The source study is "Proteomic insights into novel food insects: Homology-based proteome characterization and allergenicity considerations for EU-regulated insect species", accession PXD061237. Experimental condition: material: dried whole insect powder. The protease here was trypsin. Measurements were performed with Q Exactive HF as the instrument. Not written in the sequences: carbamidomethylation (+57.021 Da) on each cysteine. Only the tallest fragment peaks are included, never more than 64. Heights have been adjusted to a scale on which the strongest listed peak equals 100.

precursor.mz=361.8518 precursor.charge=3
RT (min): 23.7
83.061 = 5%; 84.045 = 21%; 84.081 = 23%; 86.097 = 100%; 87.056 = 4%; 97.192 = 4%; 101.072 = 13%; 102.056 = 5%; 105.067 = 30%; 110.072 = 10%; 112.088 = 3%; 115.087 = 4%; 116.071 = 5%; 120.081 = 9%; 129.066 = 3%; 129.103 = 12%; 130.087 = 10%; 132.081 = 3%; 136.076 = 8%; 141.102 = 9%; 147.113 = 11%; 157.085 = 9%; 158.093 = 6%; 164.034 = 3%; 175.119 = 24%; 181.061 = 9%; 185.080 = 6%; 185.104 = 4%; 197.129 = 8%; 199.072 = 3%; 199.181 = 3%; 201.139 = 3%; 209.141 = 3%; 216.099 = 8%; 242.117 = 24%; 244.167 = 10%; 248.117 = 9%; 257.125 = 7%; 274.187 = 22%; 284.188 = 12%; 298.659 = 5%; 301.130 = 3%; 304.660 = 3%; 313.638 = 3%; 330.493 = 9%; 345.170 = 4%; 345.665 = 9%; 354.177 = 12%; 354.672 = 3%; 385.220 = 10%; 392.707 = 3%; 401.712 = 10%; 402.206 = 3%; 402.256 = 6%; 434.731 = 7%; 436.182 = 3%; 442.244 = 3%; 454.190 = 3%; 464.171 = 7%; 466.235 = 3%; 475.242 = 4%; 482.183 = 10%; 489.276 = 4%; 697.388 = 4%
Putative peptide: SQLELSQVR plus an aluminium ion in place of three protons (+23.958 Da), site not determined
Estimated confidence: 0.90
Measured neutral mass: 1082.534 Da
Matched peaks: {"175.119": "y1", "274.187": "y2", "489.276": "y4", "434.731": "y7^2", "216.099": "b2", "482.183": "b4", "158.093": "y1-NH3", "385.220": "y3-NH3", "199.072": "b2-NH3", "464.171": "b4-H2O", "454.190": "a4", "84.045": "imm(Q-NH3)", "86.097": "imm(L/I)", "101.072": "imm(Q)", "112.088": "imm(R-NH3)"}